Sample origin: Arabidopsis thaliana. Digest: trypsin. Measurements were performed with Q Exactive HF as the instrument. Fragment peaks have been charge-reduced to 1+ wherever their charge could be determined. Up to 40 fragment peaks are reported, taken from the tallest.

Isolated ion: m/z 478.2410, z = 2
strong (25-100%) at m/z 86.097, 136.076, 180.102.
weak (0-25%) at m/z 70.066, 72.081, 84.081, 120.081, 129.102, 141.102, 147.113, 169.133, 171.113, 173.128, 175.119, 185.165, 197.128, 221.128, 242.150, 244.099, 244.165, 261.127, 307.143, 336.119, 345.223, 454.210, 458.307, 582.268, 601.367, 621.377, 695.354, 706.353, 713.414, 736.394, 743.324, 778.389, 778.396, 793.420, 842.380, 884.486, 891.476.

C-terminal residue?
The residue is lysine (K).

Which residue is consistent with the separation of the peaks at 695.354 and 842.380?
The residue matching the gap of 147.026 is methionine (M) with oxidation, residue mass 147.035.

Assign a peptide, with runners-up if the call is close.
IM[Oxidation]LQFC[Carbamidomethyl]K, 0.99

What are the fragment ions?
[(84.08, "imm K-NH3"), (86.10, "imm L/I"), (120.08, "imm F"), (129.10, "y1-H2O+"), (147.11, "y1+"), (197.13, "b2-CH4SO+"), (261.13, "b2+"), (307.14, "y2+"), (454.21, "y3+"), (582.27, "y4+"), (695.35, "y5+"), (778.39, "y6-CH4SO+"), (842.38, "y6+")]

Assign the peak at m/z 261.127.
The ion at m/z 261.127 is b2+, corresponding to the first 2 residues (IM), charge 1+.

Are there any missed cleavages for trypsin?
Zero.